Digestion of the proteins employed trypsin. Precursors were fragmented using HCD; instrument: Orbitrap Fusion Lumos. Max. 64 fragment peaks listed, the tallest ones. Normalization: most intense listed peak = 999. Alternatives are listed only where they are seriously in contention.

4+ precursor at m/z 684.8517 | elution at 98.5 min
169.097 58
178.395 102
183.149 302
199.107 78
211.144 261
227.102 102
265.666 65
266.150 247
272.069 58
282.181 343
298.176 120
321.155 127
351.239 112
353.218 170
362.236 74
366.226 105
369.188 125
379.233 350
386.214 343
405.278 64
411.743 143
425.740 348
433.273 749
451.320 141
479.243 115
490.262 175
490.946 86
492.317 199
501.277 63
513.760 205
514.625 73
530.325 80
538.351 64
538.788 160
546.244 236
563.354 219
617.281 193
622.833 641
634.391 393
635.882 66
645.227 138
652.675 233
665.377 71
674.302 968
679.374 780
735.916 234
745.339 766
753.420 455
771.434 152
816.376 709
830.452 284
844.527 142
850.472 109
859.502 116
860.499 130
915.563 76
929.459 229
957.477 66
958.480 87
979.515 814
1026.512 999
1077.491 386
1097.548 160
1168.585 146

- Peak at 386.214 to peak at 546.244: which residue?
  It works out to 160.030, which fits cysteine (C) with carbamidomethylation (residue mass 160.031).

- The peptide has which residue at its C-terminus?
  Arginine [R].

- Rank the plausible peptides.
  1. [+304.2071]-GAPPGS[+79.9663]PEPPALLAAPLAAGAC[+57.0215]PGGR (confidence 99%)

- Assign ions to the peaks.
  {"169.097": "int AP", "183.149": "int PL-CO", "199.107": "int PE-CO", "211.144": "int PL", "227.102": "int PE", "266.150": "int APP", "282.181": "int PAL", "353.218": "int LAAP", "362.236": "b1", "369.188": "y4-NH3", "379.233": "int PPAL", "386.214": "y4", "405.278": "a2", "433.273": "b2", "492.317": "int PPALL", "513.760": "y11 2+", "530.325": "b3", "546.244": "y5", "563.354": "int PPALLA", "617.281": "y6", "645.227": "int PPGS[+79.9663]PE", "674.302": "y7", "745.339": "y8", "753.420": "b6-H3PO4", "816.376": "y9", "830.452": "y18 2+", "850.472": "b7-H3PO4", "929.459": "y10", "979.515": "b8-H3PO4", "1026.512": "y11", "1077.491": "b8", "1097.548": "y12", "1168.585": "y13"}